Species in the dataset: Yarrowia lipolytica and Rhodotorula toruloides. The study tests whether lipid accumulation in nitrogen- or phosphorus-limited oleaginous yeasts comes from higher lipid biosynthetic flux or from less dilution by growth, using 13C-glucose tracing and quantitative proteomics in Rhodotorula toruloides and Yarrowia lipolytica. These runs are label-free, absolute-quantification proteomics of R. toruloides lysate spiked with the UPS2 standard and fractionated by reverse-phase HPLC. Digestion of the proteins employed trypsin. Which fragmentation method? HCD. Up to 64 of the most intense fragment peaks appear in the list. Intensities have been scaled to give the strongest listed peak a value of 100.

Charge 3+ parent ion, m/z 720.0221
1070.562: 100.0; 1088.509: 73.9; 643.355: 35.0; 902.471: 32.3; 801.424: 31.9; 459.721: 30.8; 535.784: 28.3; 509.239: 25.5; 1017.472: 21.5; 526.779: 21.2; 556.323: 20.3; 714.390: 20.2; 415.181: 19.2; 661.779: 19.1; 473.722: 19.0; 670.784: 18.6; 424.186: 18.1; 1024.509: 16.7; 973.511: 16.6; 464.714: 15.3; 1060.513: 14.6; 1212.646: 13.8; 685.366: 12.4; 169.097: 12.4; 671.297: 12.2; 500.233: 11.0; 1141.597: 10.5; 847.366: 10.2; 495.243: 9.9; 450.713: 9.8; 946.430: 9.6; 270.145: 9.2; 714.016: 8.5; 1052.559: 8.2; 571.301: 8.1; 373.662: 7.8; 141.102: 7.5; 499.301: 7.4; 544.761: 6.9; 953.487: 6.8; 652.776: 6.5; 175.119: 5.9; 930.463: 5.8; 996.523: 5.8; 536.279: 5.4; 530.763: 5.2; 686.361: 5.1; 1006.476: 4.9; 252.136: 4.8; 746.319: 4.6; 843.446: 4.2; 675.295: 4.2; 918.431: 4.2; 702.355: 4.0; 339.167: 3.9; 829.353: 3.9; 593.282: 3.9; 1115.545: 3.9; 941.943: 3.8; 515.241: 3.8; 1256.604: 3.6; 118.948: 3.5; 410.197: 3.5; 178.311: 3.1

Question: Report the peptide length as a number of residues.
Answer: 21 residues in total.

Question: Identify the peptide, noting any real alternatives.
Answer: PTRDEM[Oxidation]TVAAPATSASGPLNR
Confidence: highly likely
Alternatives: none found

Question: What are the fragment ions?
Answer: 175.12 (y1) | 499.30 (y4) | 556.32 (y5) | 643.36 (y6) | 714.39 (y7) | 801.42 (y8) | 902.47 (y9) | 973.51 (y10) | 1070.56 (y11) | 535.78 (y11++) | 1141.60 (y12) | 571.30 (y12++) | 1212.65 (y13) | 746.32 (b6) | 373.66 (b6++) | 847.37 (b7) | 424.19 (b7++) | 946.43 (b8) | 473.72 (b8++) | 1017.47 (b9) | 509.24 (b9++) | 1088.51 (b10) | 544.76 (b10++) | 593.28 (b11++) | 1256.60 (b12) | 1052.56 (y11-H2O) | 526.78 (y11-H2O++) | 829.35 (b7-H2O) | 415.18 (b7-H2O++) | 464.71 (b8-H2O++) | 500.23 (b9-H2O++) | 1024.51 (b10-CH4SO) | 1060.51 (a10) | 714.02 (prec-H2O+++) | 141.10 (int(AP-CO)) | 169.10 (int(AP)) | 252.14 (int(PAT-H2O)) | 270.15 (int(PAT))

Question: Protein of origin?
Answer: peptidylprolyl isomerase (FGENESH: predicted gene_14.150, A0A0K3CM53, Rhodotorula toruloides), residues 504 to 524; number of other genes with the same peptide: 1.

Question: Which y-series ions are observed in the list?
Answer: y1, y4, y5, y6, y7, y8, y9, y10, y11, y12 and y13.